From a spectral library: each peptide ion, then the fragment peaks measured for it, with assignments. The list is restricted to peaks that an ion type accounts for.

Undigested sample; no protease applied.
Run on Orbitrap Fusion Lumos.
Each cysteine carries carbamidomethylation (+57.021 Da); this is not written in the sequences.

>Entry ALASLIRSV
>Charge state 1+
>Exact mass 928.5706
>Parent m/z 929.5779
idx|MZ|abundance|annotation
1|157.133|23|a2
2|185.127|28|b2
3|254.148|29|internal LAS-H2O
4|256.163|28|b3
5|272.159|17|internal LAS
6|325.185|58|b4-H2O
7|343.195|100|b4
8|361.218|26|y3
9|385.243|29|internal LASL
10|428.284|33|a5
11|438.268|55|b5-H2O
12|456.279|43|b5
13|569.364|29|b6
14|587.386|17|y5
15|725.462|81|b7
16|795.474|22|b8-NH3
17|812.496|24|b8
18|911.566|73|precursor-H2O
19|912.546|34|precursor-NH3
Certainty: 98%